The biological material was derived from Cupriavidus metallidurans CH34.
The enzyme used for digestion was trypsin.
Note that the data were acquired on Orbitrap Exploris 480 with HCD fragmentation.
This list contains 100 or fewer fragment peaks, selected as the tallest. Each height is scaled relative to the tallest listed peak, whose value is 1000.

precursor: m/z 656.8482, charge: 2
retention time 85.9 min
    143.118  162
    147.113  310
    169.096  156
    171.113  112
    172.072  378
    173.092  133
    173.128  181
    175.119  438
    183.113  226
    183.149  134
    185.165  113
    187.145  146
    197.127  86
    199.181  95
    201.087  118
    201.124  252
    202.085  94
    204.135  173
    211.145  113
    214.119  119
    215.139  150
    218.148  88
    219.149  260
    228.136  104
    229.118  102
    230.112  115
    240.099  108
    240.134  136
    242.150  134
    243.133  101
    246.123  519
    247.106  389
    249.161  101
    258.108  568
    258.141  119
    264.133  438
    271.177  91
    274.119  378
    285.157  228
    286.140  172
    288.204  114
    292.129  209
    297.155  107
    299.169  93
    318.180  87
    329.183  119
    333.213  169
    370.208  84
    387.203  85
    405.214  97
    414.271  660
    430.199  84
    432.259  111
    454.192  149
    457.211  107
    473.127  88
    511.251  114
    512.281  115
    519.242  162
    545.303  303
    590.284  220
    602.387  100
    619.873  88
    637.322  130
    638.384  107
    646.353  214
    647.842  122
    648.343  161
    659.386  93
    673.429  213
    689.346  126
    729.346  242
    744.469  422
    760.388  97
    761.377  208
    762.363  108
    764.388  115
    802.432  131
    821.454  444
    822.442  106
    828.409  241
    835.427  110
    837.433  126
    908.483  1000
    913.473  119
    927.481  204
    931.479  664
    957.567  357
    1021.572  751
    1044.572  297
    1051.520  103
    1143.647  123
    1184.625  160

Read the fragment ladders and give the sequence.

In neutral form, the 2+ precursor at m/z 656.8482 has a mass of 1311.682 Da.

Starting from water plus a proton (19.018), the y series reads from the C-terminus:
y1 175.119: +156.101 = R
y2 288.204: +113.085 = L/I
y4 545.303: +257.099 = a gap that could be A + W, or C(+57.02) + P, or E + Q
y6 821.454: +276.151 = a gap that could be L/I + Y
y7 908.483: +87.029 = S
y8 1021.572: +113.089 = L/I
y9 1184.625: +163.053 = Y
Mass difference, last y ion to MH+: 128.06 = Q

Take a proton (1.007) as the start and read the b series from the N-terminus:
b2 292.129: +291.122 = a gap that could be Q + Y
b3 405.214: +113.085 = L/I

These steps get as far as QYLS(276.151 Da)(257.099 Da)LR, leaving the gaps open. I and L are not distinguished.

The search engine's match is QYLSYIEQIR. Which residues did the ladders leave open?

YI accounts for the 276.151 gap (calc. 276.147).
EQ accounts for the 257.099 gap (calc. 257.101).
The peptide's calculated mass is 1311.682 Da.

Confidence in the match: near certain, 99%
Assigned peaks: 175.119 -> y1+ | 288.204 -> y2+ | 545.303 -> y4+ | 821.454 -> y6+ | 908.483 -> y7+ | 1021.572 -> y8+ | 1184.625 -> y9+ | 292.129 -> b2+ | 405.214 -> b3+ | 271.177 -> y2-NH3+ | 274.119 -> b2-H2O+ | 387.203 -> b3-H2O+ | 264.133 -> a2+ | 647.842 -> precursor-H2O++ | 648.343 -> precursor-NH3++
Another precursor seems to contribute: GAEVNVAAGVLSVK/2 at m/z 657.37, with 147.113 -> y1+ | 258.108 -> b3+ | 333.213 -> y3+ | 602.387 -> y6+ | 673.429 -> y7+ | 957.567 -> y10+